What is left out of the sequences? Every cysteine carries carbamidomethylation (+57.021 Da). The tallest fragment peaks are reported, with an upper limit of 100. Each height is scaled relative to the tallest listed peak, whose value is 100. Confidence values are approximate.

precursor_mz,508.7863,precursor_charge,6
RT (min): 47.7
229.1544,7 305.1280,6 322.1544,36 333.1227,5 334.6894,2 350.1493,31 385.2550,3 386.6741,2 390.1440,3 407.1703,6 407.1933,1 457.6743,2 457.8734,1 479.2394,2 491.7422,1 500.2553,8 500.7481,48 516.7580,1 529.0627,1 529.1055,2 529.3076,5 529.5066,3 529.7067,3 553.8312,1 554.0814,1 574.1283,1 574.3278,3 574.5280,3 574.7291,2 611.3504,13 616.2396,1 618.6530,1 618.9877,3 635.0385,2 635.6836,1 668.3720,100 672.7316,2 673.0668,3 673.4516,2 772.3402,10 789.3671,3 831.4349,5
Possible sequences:
1) AAARQVVADRRKPDLIAALPVADSRPGAY 60%
Peak assignments:
y4: 407.1933
y10++: 516.7580
b17+++: 611.3504
b18+++: 635.0385
b19+++: 672.7316
b19+++ isotope: 673.0668

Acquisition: The sample comes from Chlamydomonas reinhardtii. Sample details: run type: fraction series; strain: UTEX 90; material: whole-cell native extract; treatment: DSSO crosslinking (0.5 mM, 1 hour); extract: size exclusion chromatography fraction of native extract; fraction: SEC fraction 19. Proteins were proteolysed with chymotrypsin. Acquired on Orbitrap Fusion Lumos with CID.